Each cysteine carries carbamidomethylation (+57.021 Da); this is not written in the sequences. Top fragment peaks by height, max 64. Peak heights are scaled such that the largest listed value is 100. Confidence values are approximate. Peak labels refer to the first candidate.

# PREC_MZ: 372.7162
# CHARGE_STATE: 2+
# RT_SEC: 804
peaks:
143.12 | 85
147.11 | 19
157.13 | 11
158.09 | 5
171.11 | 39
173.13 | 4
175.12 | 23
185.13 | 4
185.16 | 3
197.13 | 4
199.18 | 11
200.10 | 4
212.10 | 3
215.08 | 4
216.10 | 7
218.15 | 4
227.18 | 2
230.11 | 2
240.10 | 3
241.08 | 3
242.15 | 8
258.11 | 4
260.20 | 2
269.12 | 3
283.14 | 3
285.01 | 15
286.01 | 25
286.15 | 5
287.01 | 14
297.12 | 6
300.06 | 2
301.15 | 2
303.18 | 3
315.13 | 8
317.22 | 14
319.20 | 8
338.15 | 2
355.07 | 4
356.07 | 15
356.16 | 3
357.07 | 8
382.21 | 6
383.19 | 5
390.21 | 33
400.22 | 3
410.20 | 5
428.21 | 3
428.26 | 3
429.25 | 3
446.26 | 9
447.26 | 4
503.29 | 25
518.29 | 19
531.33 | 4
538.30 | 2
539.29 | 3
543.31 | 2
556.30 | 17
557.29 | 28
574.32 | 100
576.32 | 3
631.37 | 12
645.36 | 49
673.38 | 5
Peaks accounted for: 143.12 (a2) | 147.11 (y1) | 171.11 (b2) | 230.11 (int. QE-CO) | 240.10 (int. QE-H2O) | 258.11 (int. QE) | 260.20 (y2) | 317.22 (y3) | 400.22 (a4) | 410.20 (b4-H2O) | 428.21 (b4) | 428.26 (y4-H2O) | 446.26 (y4) | 556.30 (y5-H2O) | 557.29 (y5-NH3) | 574.32 (y5) | 673.38 (y6)
What it could be:
- AVQEGIK [0.99]
Modified residues: none
Calculated mass: 743.4178 Da
Matched intensity: 46%
Bonds covered: 6 of 6
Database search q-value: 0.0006

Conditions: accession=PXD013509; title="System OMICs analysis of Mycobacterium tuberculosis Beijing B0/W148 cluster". Taxonomy: Mycobacterium tuberculosis. Sample conditions: material: cells; medium: Middlebrook 7H9 with OADC; extract: whole-cell lysate, in-gel trypsin digest. The proteins had been digested by trypsin. MS instrument: Q Exactive.